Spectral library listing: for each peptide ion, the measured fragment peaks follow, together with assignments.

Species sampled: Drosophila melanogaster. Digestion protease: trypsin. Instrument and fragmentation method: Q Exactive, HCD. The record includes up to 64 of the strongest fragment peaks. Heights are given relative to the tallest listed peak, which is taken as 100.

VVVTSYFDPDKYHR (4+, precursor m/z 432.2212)
(110.071 40) imm. H
(116.071 5)
(119.049 7)
(120.081 85) imm. F
(128.107 6)
(129.102 23)
(130.086 7)
(132.102 12)
(133.086 13)
(136.076 100) imm. Y
(147.113 9)
(157.133 8)
(158.092 5) y1-NH3
(169.133 11)
(171.149 37) a2
(173.128 25) internal VT-CO
(175.119 31) y1
(183.113 6) internal VT-H2O
(185.092 7) internal DP-CO
(185.165 7)
(197.128 6)
(199.144 24) b2
(199.180 14)
(201.123 21) internal VT
(208.953 9)
(210.950 10)
(213.086 9) internal DP
(217.099 5)
(223.107 15) internal SY-CO
(227.175 5)
(235.107 7) internal FD-CO
(251.103 6) internal SY
(251.150 6)
(263.102 5) internal FD
(263.138 19)
(266.161 6)
(270.144 5)
(273.134 6)
(283.143 6)
(284.172 12)
(288.203 8)
(302.174 5) y4^2+
(312.176 9) y2
(320.160 9)
(334.139 6)
(359.685 5) y5^2+
(375.205 7)
(397.255 8)
(399.208 7) y6-H2O^2+
(408.210 54) y6^2+
(465.724 9) y7^2+
(475.240 19) y3
(496.324 9)
(526.287 5)
(539.258 6) y8^2+
(552.312 7)
(602.350 6)
(603.334 22) y4
(637.326 5)
(665.396 6)
(718.361 17) y5
(726.354 9)
(815.414 29) y6
(930.444 5) y7
Est. probability: 0.99